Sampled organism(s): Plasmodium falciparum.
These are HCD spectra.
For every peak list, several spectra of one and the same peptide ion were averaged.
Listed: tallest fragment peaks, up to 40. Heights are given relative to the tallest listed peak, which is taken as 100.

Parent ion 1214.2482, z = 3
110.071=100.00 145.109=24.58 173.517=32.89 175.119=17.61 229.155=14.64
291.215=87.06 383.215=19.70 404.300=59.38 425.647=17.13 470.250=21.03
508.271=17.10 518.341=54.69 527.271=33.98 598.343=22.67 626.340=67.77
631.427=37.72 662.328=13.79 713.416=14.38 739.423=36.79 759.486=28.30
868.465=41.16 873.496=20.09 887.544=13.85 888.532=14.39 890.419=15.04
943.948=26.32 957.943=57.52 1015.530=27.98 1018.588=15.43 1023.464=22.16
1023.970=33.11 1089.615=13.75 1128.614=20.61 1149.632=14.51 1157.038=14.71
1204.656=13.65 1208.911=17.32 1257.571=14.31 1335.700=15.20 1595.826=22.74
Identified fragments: 291.215 (y1); 404.300 (y2); 518.341 (y3); 631.427 (y4); 759.486 (y5); 887.544 (y6); 1018.588 (y7); 1149.632 (y8); 1335.700 (y9); 1595.826 (y11); 383.215 (b2); 470.250 (b3); 527.271 (b4); 626.340 (b5); 739.423 (b6); 868.465 (b7); 1015.530 (b8); 508.271 (b8 2+); 1128.614 (b9); 957.943 (b16 2+); 1023.464 (b17 2+); 598.343 (a5); 110.071 (imm(H)); 145.109 (whole tag); 1023.970 (b17 2+ 13C)
Top hit: [+144.1021]-THSGVLEFISDEGTC[+57.0215]HMPYWMMQQLNLK[+144.1021]
Chance of being right: 99%
Not ruled out: none close
Modifications: an iTRAQ 4-plex tag on the N-terminus, carbamidomethylation on C15 and an iTRAQ 4-plex tag on K28 | Molecular formula: C155[13C]6H246N40[15N]2O46S4 | Share of listed intensity explained: 77% | Backbone bonds with an ion: 19 of 27 | Order taken from the database: T1-H2, S10-H16, P18-Y19